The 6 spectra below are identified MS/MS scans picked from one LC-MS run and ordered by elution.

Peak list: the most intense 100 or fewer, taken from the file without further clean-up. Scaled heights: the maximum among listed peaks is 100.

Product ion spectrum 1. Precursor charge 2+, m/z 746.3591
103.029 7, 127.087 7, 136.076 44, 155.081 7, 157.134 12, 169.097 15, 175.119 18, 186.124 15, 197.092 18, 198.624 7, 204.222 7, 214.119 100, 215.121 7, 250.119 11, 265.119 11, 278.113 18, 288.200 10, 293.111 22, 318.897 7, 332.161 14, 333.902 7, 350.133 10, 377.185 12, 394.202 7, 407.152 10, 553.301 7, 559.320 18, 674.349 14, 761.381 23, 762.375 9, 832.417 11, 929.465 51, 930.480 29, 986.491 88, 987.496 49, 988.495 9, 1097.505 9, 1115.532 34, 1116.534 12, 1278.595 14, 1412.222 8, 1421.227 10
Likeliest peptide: VNYEGPASDEAALR
Confidence: almost certain, 99%
Theoretical neutral mass: 1490.7001 Da
Protein match: protein disulfide-isomerase (LOC103513227, A0A3Q0J1D0)
Taxon: Diaphorina citri
Annotation:
m/z 175.119: y1 +R
m/z 288.200: y2 +L
m/z 559.320: y5 +EAA
m/z 674.349: y6 +D
m/z 761.381: y7 +S
m/z 832.417: y8 +A
m/z 929.465: y9 +P
m/z 986.491: y10 +G
m/z 1115.532: y11 +E
m/z 1278.595: y12 +Y
m/z 214.119: b2 +VN
m/z 377.185: b3 +Y
m/z 197.092: b2-NH3
m/z 186.124: a2
m/z 127.087: GP-CO internal
m/z 155.081: GP internal
m/z 169.097: PA internal
m/z 250.119: NY-CO internal
m/z 265.119: YE-CO internal
m/z 278.113: NY internal
m/z 293.111: YE internal
m/z 350.133: YEG internal
m/z 136.076: immonium Y
m/z 215.121: b2 isotope
m/z 987.496: y10 isotope
m/z 988.495: y10 2nd isotope
m/z 1116.534: y11 isotope

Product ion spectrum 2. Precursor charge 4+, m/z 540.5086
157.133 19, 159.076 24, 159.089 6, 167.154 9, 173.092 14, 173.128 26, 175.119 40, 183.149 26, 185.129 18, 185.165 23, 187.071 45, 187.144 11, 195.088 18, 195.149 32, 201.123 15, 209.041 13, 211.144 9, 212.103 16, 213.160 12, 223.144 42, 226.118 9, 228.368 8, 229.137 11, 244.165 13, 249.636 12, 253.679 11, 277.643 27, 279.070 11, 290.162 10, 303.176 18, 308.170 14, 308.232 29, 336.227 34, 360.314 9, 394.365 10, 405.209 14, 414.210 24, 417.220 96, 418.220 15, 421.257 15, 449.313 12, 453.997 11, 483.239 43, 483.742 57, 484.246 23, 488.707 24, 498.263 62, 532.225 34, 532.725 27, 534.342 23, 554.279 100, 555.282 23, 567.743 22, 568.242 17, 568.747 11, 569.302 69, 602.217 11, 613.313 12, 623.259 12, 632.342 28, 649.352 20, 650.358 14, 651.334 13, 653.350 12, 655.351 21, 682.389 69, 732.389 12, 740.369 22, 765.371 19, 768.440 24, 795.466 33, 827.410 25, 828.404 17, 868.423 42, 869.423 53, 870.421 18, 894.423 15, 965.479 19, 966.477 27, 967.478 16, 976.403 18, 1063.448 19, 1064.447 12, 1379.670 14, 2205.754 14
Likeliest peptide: IIHGLYAAGEASC(mmts)SSVHGANR
Confidence: almost certain, 99%
Theoretical neutral mass: 2158.0048 Da
Protein match: Succinate dehydrogenase [ubiquinone] flavoprotein subunit, mitochondrial (LOC103524445, A0A3Q0IHL7)
Taxon: Diaphorina citri
Annotation:
m/z 175.119: y1 +R
m/z 417.220: y4 +GAN
m/z 554.279: y5 +H
m/z 277.643: y5++
m/z 653.350: y6 +V
m/z 827.410: y8 +SS
m/z 414.210: y8++
m/z 976.403: y9 +C(mmts)
m/z 488.707: y9++
m/z 1063.448: y10 +S
m/z 532.225: y10++
m/z 567.743: y11++ +A
m/z 421.257: b4
m/z 534.342: b5 +L
m/z 768.440: b7 +YA
m/z 405.209: y8-H2O++
m/z 623.259: y12-H2O++
m/z 308.170: IHG internal
m/z 418.220: y4 isotope
m/z 532.725: y10++ isotope
m/z 555.282: y5 isotope
m/z 568.242: y11++ isotope
m/z 568.747: y11++ 2nd isotope
m/z 1064.447: y10 isotope

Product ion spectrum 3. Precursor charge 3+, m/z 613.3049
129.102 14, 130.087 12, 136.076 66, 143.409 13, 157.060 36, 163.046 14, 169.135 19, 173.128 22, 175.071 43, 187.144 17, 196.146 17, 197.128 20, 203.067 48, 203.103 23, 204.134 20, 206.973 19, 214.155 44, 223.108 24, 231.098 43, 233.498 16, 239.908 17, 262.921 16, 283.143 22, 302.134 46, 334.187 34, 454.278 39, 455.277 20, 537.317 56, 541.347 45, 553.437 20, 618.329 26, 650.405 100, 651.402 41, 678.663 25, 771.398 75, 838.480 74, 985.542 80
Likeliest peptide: SDVTEASYFSTPVHLGK
Confidence: almost certain, 99%
Theoretical neutral mass: 1836.8894 Da
Protein match: Malate dehydrogenase, mitochondrial (LOC103509286, A0A3Q0IXQ7)
Taxon: Diaphorina citri
Annotation:
m/z 204.134: y2 +GK
m/z 454.278: y4 +HL
m/z 650.405: y6 +PV
m/z 838.480: y8 +ST
m/z 985.542: y9 +F
m/z 618.329: y11++ +SY
m/z 203.067: b2 +SD
m/z 302.134: b3 +V
m/z 129.102: y1-H2O
m/z 130.087: y1-NH3
m/z 175.071: a2
m/z 169.135: PV-CO internal
m/z 197.128: PV internal
m/z 203.103: TE-CO internal
m/z 231.098: TE internal
m/z 334.187: PVH internal
m/z 136.076: immonium Y
m/z 455.277: y4 isotope

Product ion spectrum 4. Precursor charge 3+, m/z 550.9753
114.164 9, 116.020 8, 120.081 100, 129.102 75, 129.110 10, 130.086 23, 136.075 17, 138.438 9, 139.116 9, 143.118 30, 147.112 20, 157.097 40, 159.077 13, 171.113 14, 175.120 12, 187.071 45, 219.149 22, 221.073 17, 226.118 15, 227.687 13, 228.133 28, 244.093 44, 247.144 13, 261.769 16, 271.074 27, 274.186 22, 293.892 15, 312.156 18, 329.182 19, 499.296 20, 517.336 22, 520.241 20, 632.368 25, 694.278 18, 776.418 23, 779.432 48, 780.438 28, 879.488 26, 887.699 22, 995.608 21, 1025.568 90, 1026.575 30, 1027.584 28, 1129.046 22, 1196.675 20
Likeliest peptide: VGEGLGIFVFDKELK
Confidence: almost certain, 99%
Theoretical neutral mass: 1649.9029 Da
Protein match: Ferritin (LOC103521554, A0A1S3DML7)
Taxon: Diaphorina citri
Annotation:
m/z 147.112: y1 +K
m/z 517.336: y4 +KEL
m/z 632.368: y5 +D
m/z 779.432: y6 +F
m/z 1025.568: y8 +FV
m/z 776.418: y14++
m/z 157.097: b2 +VG
m/z 130.086: y1-NH3
m/z 129.102: a2
m/z 143.118: GL-CO internal
m/z 159.077: GE-CO internal
m/z 171.113: GL internal
m/z 187.071: GE internal
m/z 219.149: FV-CO internal
m/z 228.133: GLG internal
m/z 244.093: GEG internal
m/z 247.144: FV internal
m/z 520.241: FDKE internal
m/z 120.081: immonium F
m/z 780.438: y6 isotope
m/z 1026.575: y8 isotope
m/z 1027.584: y8 2nd isotope

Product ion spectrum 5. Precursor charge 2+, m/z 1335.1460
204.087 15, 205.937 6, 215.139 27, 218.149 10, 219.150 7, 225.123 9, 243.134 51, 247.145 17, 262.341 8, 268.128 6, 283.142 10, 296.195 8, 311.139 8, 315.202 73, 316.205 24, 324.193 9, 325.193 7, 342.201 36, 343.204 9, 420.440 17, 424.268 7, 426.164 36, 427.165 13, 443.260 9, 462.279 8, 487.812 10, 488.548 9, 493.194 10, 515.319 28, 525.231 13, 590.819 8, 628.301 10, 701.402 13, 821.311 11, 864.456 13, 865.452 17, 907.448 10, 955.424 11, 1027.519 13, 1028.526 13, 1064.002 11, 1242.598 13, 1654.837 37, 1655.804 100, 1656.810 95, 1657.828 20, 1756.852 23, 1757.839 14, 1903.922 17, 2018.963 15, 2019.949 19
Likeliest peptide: EIVFYDFTPTSQDVYYWSLPAK
Confidence: highly likely, 90%
Theoretical neutral mass: 2668.2737 Da
Protein match: Basement membrane-specific heparan sulfate proteoglycan core protein (LOC103509453, A0A3Q0ITJ2)
Taxon: Diaphorina citri
Annotation:
m/z 218.149: y2 +AK
m/z 315.202: y3 +P
m/z 515.319: y5 +SL
m/z 701.402: y6 +W
m/z 864.456: y7 +Y
m/z 1027.519: y8 +Y
m/z 1654.837: y14
m/z 243.134: b2 +EI
m/z 342.201: b3 +V
m/z 225.123: b2-H2O
m/z 324.193: b3-H2O
m/z 215.139: a2
m/z 219.150: VF-CO internal
m/z 247.145: VF internal
m/z 283.142: FY-CO internal
m/z 311.139: FY internal
m/z 426.164: FYD internal
m/z 525.231: VFYD internal
m/z 316.205: y3 isotope
m/z 343.204: b3 isotope
m/z 427.165: FYD internal isotope
m/z 1028.526: y8 isotope

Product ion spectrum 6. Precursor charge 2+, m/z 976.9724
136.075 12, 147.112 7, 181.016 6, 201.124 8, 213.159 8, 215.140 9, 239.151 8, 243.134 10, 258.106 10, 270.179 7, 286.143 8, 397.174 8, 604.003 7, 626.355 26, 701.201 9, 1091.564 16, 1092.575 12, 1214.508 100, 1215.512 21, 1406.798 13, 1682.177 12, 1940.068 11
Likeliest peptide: LVQEGVIPPFC(mmts)DLLSC(mmts)K
Confidence: highly likely, 90%
Theoretical neutral mass: 1951.9280 Da
Protein match: Importin subunit alpha (LOC103511808, A0A1S3D5E1)
Taxon: Diaphorina citri
Annotation:
m/z 147.112: y1 +K
m/z 1214.508: y10
m/z 213.159: b2 +LV
m/z 626.355: b6
m/z 201.124: LS internal
m/z 258.106: QE internal
m/z 270.179: GVI internal
m/z 1215.512: y10 isotope

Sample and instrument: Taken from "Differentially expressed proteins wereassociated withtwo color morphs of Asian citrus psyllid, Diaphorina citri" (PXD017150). Organism: Diaphorina citri. The study compares protein profiles of blue and non-blue (gray and yellow) color morphs of the Asian citrus psyllid, which differ in flight capacity and in how efficiently they transmit the Huanglongbing-associated bacterium. It also asks how infection with that bacterium changes the abundance of immunity-related proteins in each morph. Digestion protease: trypsin. The experiment used Q Exactive as its mass spectrometer.